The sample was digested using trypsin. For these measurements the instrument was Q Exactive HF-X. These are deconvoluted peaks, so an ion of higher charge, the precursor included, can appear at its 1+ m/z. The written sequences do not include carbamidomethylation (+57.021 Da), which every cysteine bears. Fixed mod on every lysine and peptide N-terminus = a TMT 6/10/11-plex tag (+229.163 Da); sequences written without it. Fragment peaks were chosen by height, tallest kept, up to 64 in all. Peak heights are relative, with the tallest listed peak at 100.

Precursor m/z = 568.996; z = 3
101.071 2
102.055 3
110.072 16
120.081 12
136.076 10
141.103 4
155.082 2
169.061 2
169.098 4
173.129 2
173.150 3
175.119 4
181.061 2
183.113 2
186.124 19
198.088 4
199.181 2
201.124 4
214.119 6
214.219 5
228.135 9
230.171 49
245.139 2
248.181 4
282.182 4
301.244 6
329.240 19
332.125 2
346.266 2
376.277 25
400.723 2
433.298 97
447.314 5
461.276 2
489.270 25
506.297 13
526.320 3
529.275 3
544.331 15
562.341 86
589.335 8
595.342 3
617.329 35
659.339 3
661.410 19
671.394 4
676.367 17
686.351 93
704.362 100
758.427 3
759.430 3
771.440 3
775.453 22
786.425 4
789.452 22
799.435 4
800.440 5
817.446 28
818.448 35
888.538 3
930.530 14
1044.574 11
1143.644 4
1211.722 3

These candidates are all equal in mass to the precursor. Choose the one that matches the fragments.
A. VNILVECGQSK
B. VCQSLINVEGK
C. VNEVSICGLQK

Candidate B, VCQSLINVEGK.

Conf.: confident, 99%
Assigned peaks:
ion	m/z
Q immonium	101.071
E immonium	102.055
internal SL-28	173.129
internal SL-18	183.113
internal NV-28	186.124
internal SL	201.124
internal NV	214.119
internal IN	228.135
intact tag	230.171
a1	301.244
b1	329.240
y1	376.277
y2	433.298
a2	461.276
b2	489.270
y3-18	544.331
y3	562.341
a3	589.335
b3	617.329
y4	661.410
a4	676.367
b4-18	686.351
b4	704.362
y5-17	758.427
y5	775.453
a5	789.452
b5-18	799.435
b5	817.446
y6	888.538
b6	930.530
b7	1044.574
b8	1143.644